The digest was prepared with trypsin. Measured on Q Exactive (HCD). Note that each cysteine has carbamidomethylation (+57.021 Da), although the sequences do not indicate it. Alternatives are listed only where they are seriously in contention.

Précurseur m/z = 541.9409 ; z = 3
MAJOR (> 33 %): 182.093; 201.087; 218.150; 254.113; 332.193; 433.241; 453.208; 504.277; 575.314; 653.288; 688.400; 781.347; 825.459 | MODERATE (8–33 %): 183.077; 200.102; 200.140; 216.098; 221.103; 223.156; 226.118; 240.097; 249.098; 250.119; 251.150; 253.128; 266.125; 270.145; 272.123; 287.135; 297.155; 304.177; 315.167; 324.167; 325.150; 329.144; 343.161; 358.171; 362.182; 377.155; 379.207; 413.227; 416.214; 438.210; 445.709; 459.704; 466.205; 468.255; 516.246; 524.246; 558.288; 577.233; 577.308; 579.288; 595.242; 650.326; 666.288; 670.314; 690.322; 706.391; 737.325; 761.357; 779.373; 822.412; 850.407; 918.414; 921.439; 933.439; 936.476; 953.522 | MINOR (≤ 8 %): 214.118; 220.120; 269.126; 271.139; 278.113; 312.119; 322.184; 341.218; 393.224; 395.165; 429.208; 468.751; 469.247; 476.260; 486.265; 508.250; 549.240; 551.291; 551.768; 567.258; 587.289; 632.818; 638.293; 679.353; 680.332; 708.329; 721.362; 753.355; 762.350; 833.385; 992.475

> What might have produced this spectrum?
QAAAEAEQHLAATNAK (confidence 99%)

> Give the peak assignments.
182.093: b2-H2O, 183.077: b2-NH3, 200.102: b2, 200.140: y2-H2O, 201.087: AE internal, 214.118: AAA internal, 216.098: TN internal, 218.150: y2, 223.156: HL-CO internal, 251.150: HL internal, 253.128: b3-H2O, 254.113: b3-NH3, 266.125: QH internal, 269.126: ATN-H2O internal, 271.139: b3, 272.123: AAE internal, 287.135: ATN internal, 315.167: y3-NH3, 322.184: HLA internal, 324.167: b4-H2O, 325.150: b4-NH3, 329.144: AEQ internal, 332.193: y3, 343.161: AAAE internal, 358.171: AATN internal, 377.155: EQH-H2O internal, 379.207: QHL internal, 393.224: HLAA internal, 395.165: EQH internal, 413.227: y8++, 416.214: y4-NH3, 433.241: y4, 453.208: b5-H2O, 459.704: b9-H2O++, 466.205: AEQH internal, 468.255: y9-H2O++, 468.751: y9-NH3++, 486.265: y5-H2O, 504.277: y5, 508.250: EQHL internal, 516.246: b10-H2O++, 524.246: b6-H2O, 551.768: b11-H2O++, 558.288: y6-NH3, 575.314: y6, 577.308: y11++, 587.289: b12-H2O++, 632.818: y12-H2O++, 638.293: b13-NH3++, 653.288: b7-H2O, 688.400: y7, 781.347: b8-H2O, 825.459: y8, 918.414: b9-H2O, 936.476: y9-NH3, 953.522: y9

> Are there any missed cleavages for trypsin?
Missed cleavages: none.

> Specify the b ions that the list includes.
b2 and b3.